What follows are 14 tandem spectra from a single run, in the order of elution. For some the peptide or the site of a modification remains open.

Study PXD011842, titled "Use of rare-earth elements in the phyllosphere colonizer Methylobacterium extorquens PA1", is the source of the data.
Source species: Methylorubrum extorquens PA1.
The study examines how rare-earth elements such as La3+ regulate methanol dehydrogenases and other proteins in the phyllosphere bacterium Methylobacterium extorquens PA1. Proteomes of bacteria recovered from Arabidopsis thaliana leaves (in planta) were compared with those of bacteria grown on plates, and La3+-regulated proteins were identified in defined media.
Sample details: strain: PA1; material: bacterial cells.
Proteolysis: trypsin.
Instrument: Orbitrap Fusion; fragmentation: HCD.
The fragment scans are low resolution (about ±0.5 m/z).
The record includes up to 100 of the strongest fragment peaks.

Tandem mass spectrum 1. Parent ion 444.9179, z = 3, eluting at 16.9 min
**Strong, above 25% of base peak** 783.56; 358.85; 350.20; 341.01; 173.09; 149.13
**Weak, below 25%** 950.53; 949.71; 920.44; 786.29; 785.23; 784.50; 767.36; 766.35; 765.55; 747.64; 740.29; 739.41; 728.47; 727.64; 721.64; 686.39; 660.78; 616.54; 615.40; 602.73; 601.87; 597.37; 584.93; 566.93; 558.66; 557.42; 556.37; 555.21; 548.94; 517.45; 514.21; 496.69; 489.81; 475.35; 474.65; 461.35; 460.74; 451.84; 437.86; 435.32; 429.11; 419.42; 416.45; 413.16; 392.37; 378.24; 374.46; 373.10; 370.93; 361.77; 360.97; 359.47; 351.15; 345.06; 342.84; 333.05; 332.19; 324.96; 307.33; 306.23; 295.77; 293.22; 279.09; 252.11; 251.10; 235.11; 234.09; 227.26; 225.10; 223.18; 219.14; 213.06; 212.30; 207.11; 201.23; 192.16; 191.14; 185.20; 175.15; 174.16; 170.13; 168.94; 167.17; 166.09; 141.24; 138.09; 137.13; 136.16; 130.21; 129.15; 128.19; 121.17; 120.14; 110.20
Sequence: SLVIHPATTTHR, probability 99%
Formula: C58H97N19O17
Precursor neutral mass: 1331.732 Da
Residues whose order the peaks leave open: S1-L2, I4-H5, T9-H11
Fragment ions: [(175.15, "y(1)+"), (514.21, "y(4)+"), (615.40, "y(5)+"), (686.39, "y(6)+"), (783.56, "y(7)+"), (392.37, "y(7)++"), (517.45, "y(9)++"), (566.93, "y(10)++"), (201.23, "b(2)+"), (597.37, "y(5)-H2O+"), (173.09, "a(2)+"), (451.84, "b(9)-H2O++ or y(8)-H2O++"), (460.74, "y(8)++ or b(9)++"), (920.44, "y(8)+ or b(9)+"), (110.20, "imm. H"), (616.54, "y(5)+ isotope"), (784.50, "y(7)+ isotope")]

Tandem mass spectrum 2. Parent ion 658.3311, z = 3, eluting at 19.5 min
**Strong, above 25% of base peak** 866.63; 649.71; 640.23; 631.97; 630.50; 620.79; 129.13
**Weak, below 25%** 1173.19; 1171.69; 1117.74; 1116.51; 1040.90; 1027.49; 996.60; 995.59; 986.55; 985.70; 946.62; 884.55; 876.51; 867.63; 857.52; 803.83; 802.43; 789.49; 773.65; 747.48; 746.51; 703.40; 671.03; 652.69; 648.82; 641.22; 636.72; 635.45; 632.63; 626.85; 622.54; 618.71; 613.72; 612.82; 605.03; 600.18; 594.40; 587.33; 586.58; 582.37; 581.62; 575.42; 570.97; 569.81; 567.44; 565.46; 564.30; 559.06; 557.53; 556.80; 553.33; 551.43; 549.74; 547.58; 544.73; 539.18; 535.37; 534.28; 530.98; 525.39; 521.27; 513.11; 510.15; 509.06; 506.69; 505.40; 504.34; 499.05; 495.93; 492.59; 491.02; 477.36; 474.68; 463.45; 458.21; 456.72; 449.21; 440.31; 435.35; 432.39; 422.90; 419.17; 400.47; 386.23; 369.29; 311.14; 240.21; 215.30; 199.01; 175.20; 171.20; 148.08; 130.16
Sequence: LKGETMAAPKAEGEAGEGAR, probability 75%
Precursor neutral mass: 1971.971 Da
Fragment ions: [(175.20, "y(1)+"), (432.39, "y(4)+"), (746.51, "y(8)+"), (946.62, "y(10)+"), (1171.69, "y(12)+"), (586.58, "y(12)++"), (773.65, "y(16)++"), (866.63, "y(18)++"), (620.79, "y(19)+++"), (802.43, "b(8)+"), (1027.49, "b(10)+"), (549.74, "b(11)++"), (747.48, "y(8)+ isotope")]

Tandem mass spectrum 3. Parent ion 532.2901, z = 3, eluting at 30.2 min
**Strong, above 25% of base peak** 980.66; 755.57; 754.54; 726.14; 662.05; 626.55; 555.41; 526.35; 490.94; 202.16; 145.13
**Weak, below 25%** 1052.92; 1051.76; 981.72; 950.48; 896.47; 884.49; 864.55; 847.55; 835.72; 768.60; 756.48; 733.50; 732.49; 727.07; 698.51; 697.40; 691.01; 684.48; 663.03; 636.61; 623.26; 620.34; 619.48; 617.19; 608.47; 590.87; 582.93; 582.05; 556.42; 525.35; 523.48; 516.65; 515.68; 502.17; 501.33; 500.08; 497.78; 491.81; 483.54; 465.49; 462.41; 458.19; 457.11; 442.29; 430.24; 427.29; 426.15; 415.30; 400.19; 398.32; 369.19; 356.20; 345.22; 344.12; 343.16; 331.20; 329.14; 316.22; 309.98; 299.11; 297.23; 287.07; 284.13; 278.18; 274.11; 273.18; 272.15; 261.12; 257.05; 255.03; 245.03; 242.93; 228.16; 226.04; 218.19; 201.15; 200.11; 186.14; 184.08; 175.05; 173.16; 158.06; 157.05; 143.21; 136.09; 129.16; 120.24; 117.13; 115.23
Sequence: SGGAAAEAPKAEPIAVR, probability 99%
Formula: C68H115N21O23
Precursor neutral mass: 1593.848 Da
Residues whose order the peaks leave open: K10-A11, P13-I14, A15-V16
Fragment ions: [(175.05, "y(1)+"), (345.22, "y(3)+"), (555.41, "y(5)+"), (684.48, "y(6)+"), (442.29, "y(8)++"), (980.66, "y(9)+"), (490.94, "y(9)++"), (1051.76, "y(10)+"), (590.87, "y(11)++"), (626.55, "y(12)++"), (662.05, "y(13)++"), (697.40, "y(14)++"), (726.14, "y(15)++"), (754.54, "y(16)++"), (145.13, "b(2)+"), (202.16, "b(3)+"), (273.18, "b(4)+"), (344.12, "b(5)+"), (415.30, "b(6)+"), (582.05, "y(11)-H2O++"), (117.13, "a(2)+"), (556.42, "y(5)+ isotope"), (981.72, "y(9)+ isotope"), (1052.92, "y(10)+ isotope")]

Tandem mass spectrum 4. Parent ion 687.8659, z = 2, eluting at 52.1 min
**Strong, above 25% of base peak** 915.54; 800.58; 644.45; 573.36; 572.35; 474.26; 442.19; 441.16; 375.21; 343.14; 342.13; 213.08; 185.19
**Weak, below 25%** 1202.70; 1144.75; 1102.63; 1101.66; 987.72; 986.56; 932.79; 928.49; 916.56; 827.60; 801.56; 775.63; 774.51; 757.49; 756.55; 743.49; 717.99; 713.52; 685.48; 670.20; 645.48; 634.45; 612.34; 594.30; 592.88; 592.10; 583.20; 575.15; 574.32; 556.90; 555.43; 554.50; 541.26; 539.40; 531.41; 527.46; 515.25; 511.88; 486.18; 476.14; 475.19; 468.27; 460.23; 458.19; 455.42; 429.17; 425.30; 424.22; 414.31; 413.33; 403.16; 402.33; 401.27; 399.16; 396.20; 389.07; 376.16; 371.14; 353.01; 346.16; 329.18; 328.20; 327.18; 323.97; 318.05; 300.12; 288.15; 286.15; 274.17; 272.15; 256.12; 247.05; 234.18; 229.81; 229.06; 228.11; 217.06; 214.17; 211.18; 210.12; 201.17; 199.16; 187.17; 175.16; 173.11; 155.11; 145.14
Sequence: ATTDADGVAVVSLR, probability 99%
Formula: C57H99N17O22
Precursor neutral mass: 1373.717 Da
Residues whose order the peaks leave open: A1-T2, A9-V10
Fragment ions: [(175.16, "y(1)+"), (288.15, "y(2)+"), (375.21, "y(3)+"), (474.26, "y(4)+"), (644.45, "y(6)+"), (743.49, "y(7)+"), (800.58, "y(8)+"), (915.54, "y(9)+"), (986.56, "y(10)+"), (1101.66, "y(11)+"), (1202.70, "y(12)+"), (173.11, "b(2)+"), (274.17, "b(3)+"), (389.07, "b(4)+"), (460.23, "b(5)+"), (575.15, "b(6)+"), (555.43, "y(5)-H2O+"), (155.11, "b(2)-H2O+"), (256.12, "b(3)-H2O+"), (371.14, "b(4)-H2O+"), (145.14, "a(2)+"), (376.16, "y(3)+ isotope"), (475.19, "y(4)+ isotope"), (645.48, "y(6)+ isotope"), (801.56, "y(8)+ isotope"), (916.56, "y(9)+ isotope"), (987.72, "y(10)+ isotope"), (1102.63, "y(11)+ isotope")]

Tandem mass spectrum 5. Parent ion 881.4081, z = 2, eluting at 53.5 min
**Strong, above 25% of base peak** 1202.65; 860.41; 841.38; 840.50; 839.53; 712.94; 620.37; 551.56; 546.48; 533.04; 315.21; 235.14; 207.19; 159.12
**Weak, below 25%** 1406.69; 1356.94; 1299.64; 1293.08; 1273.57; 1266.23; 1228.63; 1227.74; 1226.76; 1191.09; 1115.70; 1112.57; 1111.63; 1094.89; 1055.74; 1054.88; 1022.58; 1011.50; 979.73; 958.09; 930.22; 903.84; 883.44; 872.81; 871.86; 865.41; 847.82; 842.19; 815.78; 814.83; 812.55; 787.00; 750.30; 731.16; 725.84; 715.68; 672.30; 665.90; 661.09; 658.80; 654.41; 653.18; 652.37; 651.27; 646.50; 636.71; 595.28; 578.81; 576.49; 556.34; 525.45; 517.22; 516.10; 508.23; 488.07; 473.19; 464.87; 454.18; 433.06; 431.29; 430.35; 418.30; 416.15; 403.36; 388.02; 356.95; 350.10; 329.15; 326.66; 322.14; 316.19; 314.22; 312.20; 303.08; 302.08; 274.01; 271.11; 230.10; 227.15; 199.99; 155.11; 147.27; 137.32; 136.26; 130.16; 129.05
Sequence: YADWDGSQPAQIDPAK, probability 99%
Formula: C78H112N20O27
From protein: Phosphomannomutase (KEC54_04665, A0AAX3WJV9)
Protein positions: 377-392
Precursor neutral mass: 1760.802 Da
Residues whose order the peaks leave open: Y1-A2, G6-Q8, P9-I12, P14-A15
Fragment ions: [(147.27, "y(1)+"), (315.21, "y(3)+"), (430.35, "y(4)+"), (839.53, "y(8)+"), (1111.63, "y(11)+"), (556.34, "y(11)++"), (1226.76, "y(12)+"), (235.14, "b(2)+"), (350.10, "b(3)+"), (651.27, "b(5)+"), (654.41, "y(6)-NH3+"), (207.19, "a(2)+"), (322.14, "a(3)+"), (508.23, "a(4)+"), (159.12, "imm. W"), (1112.57, "y(11)+ isotope")]

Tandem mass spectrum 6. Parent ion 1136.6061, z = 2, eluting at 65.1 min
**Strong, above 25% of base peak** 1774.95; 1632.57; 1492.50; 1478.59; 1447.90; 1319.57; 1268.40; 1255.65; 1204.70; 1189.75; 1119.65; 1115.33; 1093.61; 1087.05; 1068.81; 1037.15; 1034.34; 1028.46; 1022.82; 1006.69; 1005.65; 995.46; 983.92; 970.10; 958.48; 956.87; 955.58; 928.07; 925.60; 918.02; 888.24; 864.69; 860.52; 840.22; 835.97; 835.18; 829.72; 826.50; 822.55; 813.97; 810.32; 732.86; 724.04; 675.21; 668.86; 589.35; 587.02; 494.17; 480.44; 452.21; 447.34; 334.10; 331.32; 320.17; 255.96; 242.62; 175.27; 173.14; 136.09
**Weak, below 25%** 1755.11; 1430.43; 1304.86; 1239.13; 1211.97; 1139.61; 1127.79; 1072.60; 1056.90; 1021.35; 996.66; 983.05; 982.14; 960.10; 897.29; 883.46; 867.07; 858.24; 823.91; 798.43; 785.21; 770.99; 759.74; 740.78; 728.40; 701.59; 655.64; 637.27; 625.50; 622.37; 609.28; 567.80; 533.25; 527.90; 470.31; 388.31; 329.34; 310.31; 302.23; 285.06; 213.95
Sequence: SIISVDPLKDHVAAVSC[Carbamidomethyl]GIYK, probability 95%
Formula: C101H166N26O31S
From protein: Ribonuclease PH (rph, A9VZR7)
Protein positions: 148-168
Precursor neutral mass: 2271.198 Da
Residues whose order the peaks leave open: S1-D6, P7-L8, H11-V12, V15-C17, G18-I19, Y20-K21
Fragment ions: [(310.31, "y(2)+"), (480.44, "y(4)+"), (826.50, "y(7)+"), (1204.70, "y(11)+"), (1319.57, "y(12)+"), (1447.90, "y(13)+"), (829.72, "y(15)++"), (1068.81, "b(10)+"), (1304.86, "b(12)+"), (982.14, "b(19)++"), (622.37, "y(5)-H2O+"), (1774.95, "b(17)-H2O+"), (173.14, "a(2)+"), (897.29, "y(8)+ or b(17)++"), (925.60, "b(18)++ or a(9)+"), (1127.79, "precursor-H2O++"), (136.09, "imm. Y")]

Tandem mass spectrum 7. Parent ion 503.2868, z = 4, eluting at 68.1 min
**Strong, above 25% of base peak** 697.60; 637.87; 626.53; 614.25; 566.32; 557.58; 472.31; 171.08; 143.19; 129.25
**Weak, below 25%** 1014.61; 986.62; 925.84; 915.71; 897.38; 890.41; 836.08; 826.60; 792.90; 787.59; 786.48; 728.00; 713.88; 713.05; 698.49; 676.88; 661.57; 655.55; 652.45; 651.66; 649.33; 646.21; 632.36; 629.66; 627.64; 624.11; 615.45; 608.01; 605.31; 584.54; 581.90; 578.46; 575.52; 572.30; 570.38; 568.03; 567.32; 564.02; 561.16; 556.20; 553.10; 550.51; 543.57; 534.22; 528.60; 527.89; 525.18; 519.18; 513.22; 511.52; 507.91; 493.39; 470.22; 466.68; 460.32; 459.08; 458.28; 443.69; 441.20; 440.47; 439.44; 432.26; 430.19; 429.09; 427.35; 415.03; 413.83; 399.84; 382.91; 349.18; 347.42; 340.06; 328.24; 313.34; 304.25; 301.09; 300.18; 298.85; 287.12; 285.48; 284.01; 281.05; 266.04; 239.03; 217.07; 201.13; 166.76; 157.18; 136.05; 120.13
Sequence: VAGLSKAEEAEVEALLKRP, probability 99%
Formula: C88H152N24O29
From protein: Cytochrome c-type biogenesis protein (cycL, A0A1S1P300)
Protein positions: 135-153
Precursor neutral mass: 2009.118 Da
Residues whose order the peaks leave open: G3-K6, A7-A10, L15-P19
Fragment ions: [(626.53, "y(5)+"), (697.60, "y(6)+"), (826.60, "y(7)+"), (925.84, "y(8)+"), (527.89, "y(9)++"), (728.00, "y(13)++"), (614.25, "y(17)+++"), (637.87, "y(18)+++"), (171.08, "b(2)+"), (543.57, "b(11)++"), (143.19, "a(2)+"), (698.49, "y(6)+ isotope")]

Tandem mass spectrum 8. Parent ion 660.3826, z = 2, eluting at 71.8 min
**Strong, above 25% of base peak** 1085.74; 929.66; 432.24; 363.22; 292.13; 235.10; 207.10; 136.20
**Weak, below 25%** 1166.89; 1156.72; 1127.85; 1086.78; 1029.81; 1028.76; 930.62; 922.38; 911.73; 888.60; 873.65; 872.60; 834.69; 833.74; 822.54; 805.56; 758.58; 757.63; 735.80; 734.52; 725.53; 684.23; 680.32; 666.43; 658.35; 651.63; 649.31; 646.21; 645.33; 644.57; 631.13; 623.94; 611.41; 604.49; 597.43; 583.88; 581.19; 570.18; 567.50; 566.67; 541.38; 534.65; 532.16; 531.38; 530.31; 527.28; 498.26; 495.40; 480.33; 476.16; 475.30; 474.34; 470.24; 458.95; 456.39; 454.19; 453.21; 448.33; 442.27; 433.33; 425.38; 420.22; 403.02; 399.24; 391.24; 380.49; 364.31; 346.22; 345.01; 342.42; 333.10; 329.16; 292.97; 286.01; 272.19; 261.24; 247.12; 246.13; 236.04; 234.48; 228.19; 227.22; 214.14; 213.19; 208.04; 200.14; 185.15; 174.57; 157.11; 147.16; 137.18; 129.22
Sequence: YAGVGDIIVVSVK, probability 99%
Formula: C61H102N14O18
From protein: Large ribosomal subunit protein uL14 (rplN, A9W4T0)
Protein positions: 32-44
Precursor neutral mass: 1318.751 Da
Residues whose order the peaks leave open: none
Fragment ions: [(147.16, "y(1)+"), (246.13, "y(2)+"), (333.10, "y(3)+"), (432.24, "y(4)+"), (531.38, "y(5)+"), (644.57, "y(6)+"), (757.63, "y(7)+"), (872.60, "y(8)+"), (929.66, "y(9)+"), (1028.76, "y(10)+"), (1085.74, "y(11)+"), (1156.72, "y(12)+"), (235.10, "b(2)+"), (292.13, "b(3)+"), (391.24, "b(4)+"), (448.33, "b(5)+"), (888.60, "b(9)+"), (129.22, "y(1)-H2O+"), (658.35, "b(7)-H2O+"), (207.10, "a(2)+"), (363.22, "a(4)+"), (420.22, "a(5)+"), (433.33, "y(4)+ isotope"), (758.58, "y(7)+ isotope"), (873.65, "y(8)+ isotope"), (930.62, "y(9)+ isotope"), (1086.78, "y(11)+ isotope")]

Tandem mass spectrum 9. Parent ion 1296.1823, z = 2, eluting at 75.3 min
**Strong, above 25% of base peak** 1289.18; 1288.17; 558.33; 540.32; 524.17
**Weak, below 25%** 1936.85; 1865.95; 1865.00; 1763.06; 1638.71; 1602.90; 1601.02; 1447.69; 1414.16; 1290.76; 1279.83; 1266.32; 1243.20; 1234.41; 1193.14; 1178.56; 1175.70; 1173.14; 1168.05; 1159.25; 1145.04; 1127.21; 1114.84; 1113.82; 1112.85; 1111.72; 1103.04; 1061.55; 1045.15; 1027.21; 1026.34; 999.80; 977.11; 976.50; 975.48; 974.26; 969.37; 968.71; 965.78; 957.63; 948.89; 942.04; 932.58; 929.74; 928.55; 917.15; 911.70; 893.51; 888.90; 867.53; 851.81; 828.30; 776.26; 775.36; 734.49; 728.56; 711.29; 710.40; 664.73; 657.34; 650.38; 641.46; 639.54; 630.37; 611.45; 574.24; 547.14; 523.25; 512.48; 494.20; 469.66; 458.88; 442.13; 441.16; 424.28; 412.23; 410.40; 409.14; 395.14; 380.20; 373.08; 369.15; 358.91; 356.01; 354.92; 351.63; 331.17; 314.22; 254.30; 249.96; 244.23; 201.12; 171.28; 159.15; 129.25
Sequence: QADGSVVATYGETTVLATVVAGKEPK, probability 90%
Formula: C113H187N29O40
From protein: Polyribonucleotide nucleotidyltransferase (pnp, A9W8P8)
Protein positions: 26-51
Precursor neutral mass: 2590.350 Da
Residues whose order the peaks leave open: Q1-V7, Y10-E12, T13-A17, T18-E24, P25-K26
Fragment ions: [(244.23, "y(2)+"), (928.55, "y(9)+"), (1763.06, "y(17)+"), (932.58, "y(18)++"), (657.34, "b(7)+"), (1178.56, "b(12)+"), (129.25, "y(1)-H2O+"), (611.45, "y(6)-H2O+"), (441.16, "b(5)-H2O+"), (442.13, "b(5)-NH3+"), (540.32, "b(6)-H2O+"), (710.40, "b(8)-H2O+"), (711.29, "b(8)-NH3+"), (975.48, "b(10)-NH3+"), (558.33, "b(6)+ or y(5)+"), (728.56, "y(7)+ or b(8)+"), (1288.17, "precursor-NH3++"), (976.50, "b(10)-NH3+ isotope")]

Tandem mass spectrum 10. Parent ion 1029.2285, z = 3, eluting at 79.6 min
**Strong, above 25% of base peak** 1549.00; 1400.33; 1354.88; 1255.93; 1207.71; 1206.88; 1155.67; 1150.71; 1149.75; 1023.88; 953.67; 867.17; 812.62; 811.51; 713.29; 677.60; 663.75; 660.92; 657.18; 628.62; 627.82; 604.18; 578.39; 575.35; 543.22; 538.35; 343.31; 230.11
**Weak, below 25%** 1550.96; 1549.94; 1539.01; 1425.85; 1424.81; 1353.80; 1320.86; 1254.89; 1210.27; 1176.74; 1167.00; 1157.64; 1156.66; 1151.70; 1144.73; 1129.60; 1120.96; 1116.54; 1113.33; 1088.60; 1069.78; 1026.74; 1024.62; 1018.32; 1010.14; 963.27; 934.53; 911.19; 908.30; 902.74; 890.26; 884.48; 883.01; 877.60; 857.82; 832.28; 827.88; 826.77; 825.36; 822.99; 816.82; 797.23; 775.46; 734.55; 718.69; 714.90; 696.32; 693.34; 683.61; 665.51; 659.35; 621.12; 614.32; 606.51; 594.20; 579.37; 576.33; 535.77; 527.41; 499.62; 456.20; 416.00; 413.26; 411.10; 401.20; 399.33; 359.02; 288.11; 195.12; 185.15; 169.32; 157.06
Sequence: AIVEAGRTDIEVVAINDLGPVETNAHLLR, probability 98%
Formula: C134H225N39O44
Precursor neutral mass: 3084.664 Da
Residues whose order the peaks leave open: A1-I2, V3-E4, A5-T8, D9-I10, D17-L18, P20-V21, E22-A25, L27-R29
Fragment ions: [(401.20, "y(3)+"), (538.35, "y(4)+"), (953.67, "y(8)+"), (1149.75, "y(10)+"), (575.35, "y(10)++"), (1206.88, "y(11)+"), (604.18, "y(11)++"), (1549.00, "y(14)+"), (867.17, "y(16)++"), (1144.73, "y(21)++"), (185.15, "b(2)+"), (413.26, "b(4)+"), (1026.74, "b(10)+"), (1155.67, "b(11)+"), (1254.89, "b(12)+"), (627.82, "b(12)++"), (1353.80, "b(13)+"), (677.60, "b(13)++"), (1424.81, "b(14)+"), (713.29, "b(14)++"), (826.77, "b(16)++"), (578.39, "b(11)++ or y(16)+++"), (1150.71, "y(10)+ isotope"), (1156.66, "b(11)+ isotope"), (1425.85, "b(14)+ isotope"), (1549.94, "y(14)+ isotope")]

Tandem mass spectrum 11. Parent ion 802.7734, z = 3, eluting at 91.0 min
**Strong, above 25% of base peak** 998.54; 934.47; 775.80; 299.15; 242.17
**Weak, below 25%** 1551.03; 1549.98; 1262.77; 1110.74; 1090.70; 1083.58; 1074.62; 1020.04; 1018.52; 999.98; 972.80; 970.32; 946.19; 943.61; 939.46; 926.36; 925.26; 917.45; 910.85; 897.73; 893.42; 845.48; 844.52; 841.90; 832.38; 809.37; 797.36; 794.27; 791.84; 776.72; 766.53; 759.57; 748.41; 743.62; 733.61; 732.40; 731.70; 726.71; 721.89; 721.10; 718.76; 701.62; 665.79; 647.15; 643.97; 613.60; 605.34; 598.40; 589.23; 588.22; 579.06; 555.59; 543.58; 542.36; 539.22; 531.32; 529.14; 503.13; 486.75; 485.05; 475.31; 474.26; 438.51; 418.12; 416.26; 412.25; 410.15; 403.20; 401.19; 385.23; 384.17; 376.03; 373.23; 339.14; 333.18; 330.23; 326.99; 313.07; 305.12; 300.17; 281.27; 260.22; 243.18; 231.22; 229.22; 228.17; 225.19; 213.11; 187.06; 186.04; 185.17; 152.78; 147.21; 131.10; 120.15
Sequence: IQGIGAGFIPDNLHTDILDGVLK, probability 99%
Formula: C109H176N28O33
Precursor neutral mass: 2405.298 Da
Residues whose order the peaks leave open: I1-Q2, G5-A6, G7-I9, P10-L13, H14-L18, G20-V21
Fragment ions: [(147.21, "y(1)+"), (260.22, "y(2)+"), (416.26, "y(4)+"), (531.32, "y(5)+"), (1110.74, "y(10)+"), (775.80, "y(14)++"), (934.47, "y(17)++"), (1083.58, "y(21)++"), (242.17, "b(2)+"), (299.15, "b(3)+"), (412.25, "b(4)+"), (766.53, "y(14)-H2O++"), (384.17, "a(4)+"), (120.15, "imm. F")]

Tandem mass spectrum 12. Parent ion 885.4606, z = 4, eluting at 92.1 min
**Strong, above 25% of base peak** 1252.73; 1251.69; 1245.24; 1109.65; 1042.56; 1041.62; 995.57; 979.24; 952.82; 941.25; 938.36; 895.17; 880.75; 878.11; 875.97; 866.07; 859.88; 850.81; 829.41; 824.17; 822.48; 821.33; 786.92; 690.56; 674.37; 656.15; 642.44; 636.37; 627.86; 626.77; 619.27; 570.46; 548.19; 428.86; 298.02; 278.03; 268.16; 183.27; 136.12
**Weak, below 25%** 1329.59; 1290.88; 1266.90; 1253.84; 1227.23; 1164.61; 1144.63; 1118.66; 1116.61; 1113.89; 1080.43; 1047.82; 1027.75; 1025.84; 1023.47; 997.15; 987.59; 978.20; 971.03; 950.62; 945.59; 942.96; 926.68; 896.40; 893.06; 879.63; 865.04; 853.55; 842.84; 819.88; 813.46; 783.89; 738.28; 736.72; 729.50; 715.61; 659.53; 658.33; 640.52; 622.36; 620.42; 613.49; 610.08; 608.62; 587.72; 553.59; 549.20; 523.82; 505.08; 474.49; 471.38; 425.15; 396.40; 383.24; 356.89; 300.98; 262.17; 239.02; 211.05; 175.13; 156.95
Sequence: YNFPYPIGSVQKPNVGIVNSIPIGYMAAGNTTR, probability 90%
Formula: C161H248N42O46S
Precursor neutral mass: 3537.813 Da
Residues whose order the peaks leave open: Y1-N2, P4-I17, N19-I21, P22-I23, G24-Y25, G29-T32
Fragment ions: [(175.13, "y(1)+"), (548.19, "y(5)+"), (619.27, "y(6)+"), (690.56, "y(7)+"), (821.33, "y(8)+"), (1041.62, "y(10)+"), (1251.69, "y(12)+"), (278.03, "b(2)+"), (425.15, "b(3)+"), (938.36, "b(17)++"), (987.59, "b(18)++"), (1144.63, "b(21)++"), (1023.47, "y(10)-H2O+"), (136.12, "imm. Y"), (549.20, "y(5)+ isotope"), (1042.56, "y(10)+ isotope")]

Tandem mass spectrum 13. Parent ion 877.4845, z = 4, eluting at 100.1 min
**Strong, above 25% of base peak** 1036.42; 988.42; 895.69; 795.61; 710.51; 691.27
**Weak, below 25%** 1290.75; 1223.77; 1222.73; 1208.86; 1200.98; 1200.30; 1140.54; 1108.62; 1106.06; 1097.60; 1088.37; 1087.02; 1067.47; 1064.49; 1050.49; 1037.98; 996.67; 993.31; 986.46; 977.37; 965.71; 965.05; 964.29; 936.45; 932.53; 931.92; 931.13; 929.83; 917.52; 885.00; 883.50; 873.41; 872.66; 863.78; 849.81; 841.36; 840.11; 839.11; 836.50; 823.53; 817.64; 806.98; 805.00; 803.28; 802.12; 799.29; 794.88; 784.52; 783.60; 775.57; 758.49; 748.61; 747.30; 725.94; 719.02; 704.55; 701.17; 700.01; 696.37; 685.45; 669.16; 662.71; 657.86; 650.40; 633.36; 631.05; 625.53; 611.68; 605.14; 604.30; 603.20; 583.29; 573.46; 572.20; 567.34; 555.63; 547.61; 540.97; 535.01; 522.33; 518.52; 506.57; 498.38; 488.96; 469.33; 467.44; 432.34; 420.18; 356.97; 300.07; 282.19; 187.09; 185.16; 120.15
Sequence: GDLPERVDLLNITPLALSGLSETEAGKLAIGTSR, probability 90%
Formula: C152H260N42O52
From protein: Formylmethanofuran dehydrogenase subunit C (Mext_1824, A0ABF7PFK3)
Protein positions: 8-41
Precursor neutral mass: 3505.909 Da
Residues whose order the peaks leave open: G1-L9, P14-A16, S21-L28, A29-I30, G31-R34
Fragment ions: [(420.18, "y(4)+"), (604.30, "y(6)+"), (710.51, "y(14)++"), (795.61, "y(16)++"), (839.11, "y(17)++"), (895.69, "y(18)++"), (1036.42, "y(21)++"), (691.27, "y(21)+++"), (1087.02, "y(22)++"), (1200.30, "y(24)++"), (498.38, "b(9)++"), (1108.62, "b(10)+"), (1222.73, "b(11)+"), (988.42, "b(19)++"), (650.40, "b(6)-H2O+"), (719.02, "b(13)++ or y(22)-H2O+++"), (931.13, "y(19)++ or b(27)+++"), (605.14, "y(6)+ isotope")]

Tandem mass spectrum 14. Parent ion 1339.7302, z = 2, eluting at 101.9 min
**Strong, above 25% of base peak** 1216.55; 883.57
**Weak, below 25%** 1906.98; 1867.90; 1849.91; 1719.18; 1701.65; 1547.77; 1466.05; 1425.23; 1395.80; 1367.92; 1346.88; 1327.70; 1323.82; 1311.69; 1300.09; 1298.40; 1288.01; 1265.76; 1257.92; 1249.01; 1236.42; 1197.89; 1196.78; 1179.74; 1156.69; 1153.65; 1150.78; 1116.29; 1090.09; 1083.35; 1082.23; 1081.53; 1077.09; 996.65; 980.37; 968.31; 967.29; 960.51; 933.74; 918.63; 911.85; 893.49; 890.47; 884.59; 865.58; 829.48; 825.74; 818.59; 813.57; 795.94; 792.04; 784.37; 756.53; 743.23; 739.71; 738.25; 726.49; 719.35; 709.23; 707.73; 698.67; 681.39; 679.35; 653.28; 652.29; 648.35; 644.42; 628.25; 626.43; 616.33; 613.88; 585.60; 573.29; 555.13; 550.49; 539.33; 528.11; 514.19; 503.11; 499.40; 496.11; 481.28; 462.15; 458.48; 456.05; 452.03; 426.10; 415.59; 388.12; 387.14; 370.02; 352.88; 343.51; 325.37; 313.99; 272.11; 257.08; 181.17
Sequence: SVDAEAAQGMPGVVGIVTIPTGVAVIAR, probability 90%
Formula: C117H200N32O37S
Precursor neutral mass: 2677.446 Da
Residues whose order the peaks leave open: S1-A6, Q8-G9, P11-V13, V14-I16, V17-T18, P20-A24, V25-R28
Fragment ions: [(458.48, "y(4)+"), (883.57, "y(9)+"), (996.65, "y(10)+"), (1196.78, "y(12)+"), (1466.05, "y(15)+"), (1719.18, "y(18)+"), (573.29, "b(6)+"), (644.42, "b(7)+"), (829.48, "b(9)+"), (960.51, "b(10)+"), (865.58, "y(9)-H2O+"), (1179.74, "y(12)-NH3+"), (626.43, "b(7)-H2O+"), (616.33, "a(7)+"), (884.59, "y(9)+ isotope"), (1197.89, "y(12)+ isotope")]